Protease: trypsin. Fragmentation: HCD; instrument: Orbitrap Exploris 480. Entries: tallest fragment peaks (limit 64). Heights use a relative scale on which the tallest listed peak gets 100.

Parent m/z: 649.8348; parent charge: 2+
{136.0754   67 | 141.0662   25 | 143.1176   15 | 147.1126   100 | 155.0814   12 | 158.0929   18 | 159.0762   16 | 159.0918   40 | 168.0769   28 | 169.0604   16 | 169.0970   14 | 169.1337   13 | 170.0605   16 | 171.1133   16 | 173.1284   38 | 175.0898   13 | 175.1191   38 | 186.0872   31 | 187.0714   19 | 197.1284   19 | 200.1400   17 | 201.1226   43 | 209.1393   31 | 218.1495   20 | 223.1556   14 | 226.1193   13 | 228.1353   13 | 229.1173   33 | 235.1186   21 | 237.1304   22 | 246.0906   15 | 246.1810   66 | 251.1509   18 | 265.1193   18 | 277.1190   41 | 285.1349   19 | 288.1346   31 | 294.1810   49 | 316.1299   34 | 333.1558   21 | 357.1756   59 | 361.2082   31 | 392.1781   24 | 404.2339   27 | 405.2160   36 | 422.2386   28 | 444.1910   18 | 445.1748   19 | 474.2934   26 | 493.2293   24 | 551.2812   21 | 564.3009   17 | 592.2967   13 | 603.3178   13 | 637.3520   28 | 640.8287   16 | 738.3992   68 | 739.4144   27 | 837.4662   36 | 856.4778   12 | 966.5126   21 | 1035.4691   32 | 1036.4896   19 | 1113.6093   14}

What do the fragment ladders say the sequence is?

For the precursor at m/z 649.8348 in charge state 2+, the neutral mass is 1297.655 Da.

y-ion ladder, read starting at the C-terminus, from H2O plus a proton (19.018):
y1 147.1126: +128.0948 = K
y2 246.1810: +99.0684 = V
y3 361.2082: +115.0272 = D
y4 474.2934: +113.0852 = L/I
y5 637.3520: +163.0586 = Y
y6 738.3992: +101.0472 = T
y7 837.4662: +99.0670 = V
y8 966.5126: +129.0464 = E
From the last y ion up to MH+: 332.15 = a gap of unknown composition

b series, N-terminal end first, starting from the mass of a proton (1.007):
b2 186.0872: +185.0799 = possibly A + N, or G + Q
b3 333.1558: +147.0686 = F

The steps fix [185.0799]FEVTYLDVK, where a mass stands for residues that they leave open. Each L may be isoleucine.

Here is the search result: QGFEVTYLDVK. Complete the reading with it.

185.0799: QG, 185.080 by calculation
Whole peptide: calculated 1297.655 Da, measured 1297.655.

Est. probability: 0.99
What each peak is:
147.11 → y1
246.18 → y2
361.21 → y3
474.29 → y4
637.35 → y5
738.40 → y6
837.47 → y7
966.51 → y8
186.09 → b2
333.16 → b3
168.08 → b2-H2O
169.06 → b2-NH3
316.13 → b3-NH3
444.19 → b4-H2O
445.17 → b4-NH3
1035.47 → b9-H2O
158.09 → a2
640.83 → parent-H2O 2+
392.18 → int YLD
493.23 → int EVTY
136.08 → imm Y